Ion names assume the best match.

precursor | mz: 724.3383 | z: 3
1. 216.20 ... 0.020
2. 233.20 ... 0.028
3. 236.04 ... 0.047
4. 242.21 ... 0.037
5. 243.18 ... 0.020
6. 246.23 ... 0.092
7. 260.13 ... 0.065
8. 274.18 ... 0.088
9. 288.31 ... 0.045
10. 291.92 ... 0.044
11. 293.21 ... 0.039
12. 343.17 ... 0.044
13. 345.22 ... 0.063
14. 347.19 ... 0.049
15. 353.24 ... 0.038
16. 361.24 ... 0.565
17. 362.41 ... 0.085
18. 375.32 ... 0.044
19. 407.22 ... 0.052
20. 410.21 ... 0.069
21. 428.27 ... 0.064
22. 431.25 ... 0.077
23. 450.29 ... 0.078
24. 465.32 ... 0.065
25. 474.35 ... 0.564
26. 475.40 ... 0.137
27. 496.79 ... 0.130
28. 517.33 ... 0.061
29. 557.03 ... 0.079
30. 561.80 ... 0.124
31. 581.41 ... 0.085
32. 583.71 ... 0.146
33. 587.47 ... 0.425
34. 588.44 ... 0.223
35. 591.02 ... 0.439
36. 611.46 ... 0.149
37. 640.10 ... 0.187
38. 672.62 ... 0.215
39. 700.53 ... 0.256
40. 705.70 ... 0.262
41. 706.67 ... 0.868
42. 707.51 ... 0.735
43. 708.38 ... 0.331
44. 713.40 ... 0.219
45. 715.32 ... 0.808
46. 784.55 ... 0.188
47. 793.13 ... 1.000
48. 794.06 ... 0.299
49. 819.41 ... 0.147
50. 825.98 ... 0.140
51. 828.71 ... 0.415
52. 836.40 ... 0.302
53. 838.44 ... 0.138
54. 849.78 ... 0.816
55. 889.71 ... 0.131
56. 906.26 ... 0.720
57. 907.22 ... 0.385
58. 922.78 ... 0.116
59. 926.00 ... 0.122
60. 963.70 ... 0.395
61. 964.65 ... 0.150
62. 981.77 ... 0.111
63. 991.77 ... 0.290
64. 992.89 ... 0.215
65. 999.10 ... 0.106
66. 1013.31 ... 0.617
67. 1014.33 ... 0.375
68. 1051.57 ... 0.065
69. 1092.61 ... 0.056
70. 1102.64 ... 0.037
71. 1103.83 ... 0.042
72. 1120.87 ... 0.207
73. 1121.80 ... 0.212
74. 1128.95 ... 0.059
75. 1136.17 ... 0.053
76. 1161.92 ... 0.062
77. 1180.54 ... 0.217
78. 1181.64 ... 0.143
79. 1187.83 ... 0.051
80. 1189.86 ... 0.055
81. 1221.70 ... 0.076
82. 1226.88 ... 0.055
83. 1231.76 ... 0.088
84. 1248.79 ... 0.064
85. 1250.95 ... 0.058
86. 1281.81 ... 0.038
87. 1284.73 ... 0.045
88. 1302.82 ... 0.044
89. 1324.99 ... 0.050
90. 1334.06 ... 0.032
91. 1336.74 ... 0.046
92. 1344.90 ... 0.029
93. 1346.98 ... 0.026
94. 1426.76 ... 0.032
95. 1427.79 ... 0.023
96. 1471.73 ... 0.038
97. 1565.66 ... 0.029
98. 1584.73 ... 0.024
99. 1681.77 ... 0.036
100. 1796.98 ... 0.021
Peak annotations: [(246.23, "y2 +VK"), (361.24, "y3 +D"), (474.35, "y4 +L"), (587.47, "y5 +L"), (700.53, "y6 +I"), (828.71, "y7 +Q"), (991.77, "y8 +Y"), (496.79, "y8^2"), (1120.87, "y9 +E"), (1248.79, "y10 +Q"), (999.10, "y16^2"), (836.40, "b6"), (1051.57, "b8 +SQ"), (1180.54, "b9 +E"), (591.02, "b9^2"), (672.62, "b10^2 +Y"), (1471.73, "b11 +Q"), (1584.73, "b12 +I"), (793.13, "b12^2"), (849.78, "b13^2 +L"), (906.26, "b14^2 +L"), (963.70, "b15^2 +D"), (1013.31, "b16^2 +V"), (1231.76, "y10-NH3"), (819.41, "b6-NH3"), (517.33, "b8-H2O^2"), (362.41, "y3+i"), (475.40, "y4+i"), (992.89, "y8+i"), (1181.64, "b9+i")]
Candidate: C(pam)EM(ox)EQQSQEYQILLDVK
Probability: 65%
Observed mass: 2169.993 Da

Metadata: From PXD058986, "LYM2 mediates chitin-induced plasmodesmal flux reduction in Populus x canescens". Species sampled: Populus tremula x Populus alba. Sample details: strain: INRA 717-1B4; material: leaf; extract: chitin bead affinity pull-down, SDS-PAGE gel slice in-gel tryptic digest. Digest: trypsin. The mass spectrometer was LTQ Orbitrap Velos. Fragment tolerance: 0.5 m/z.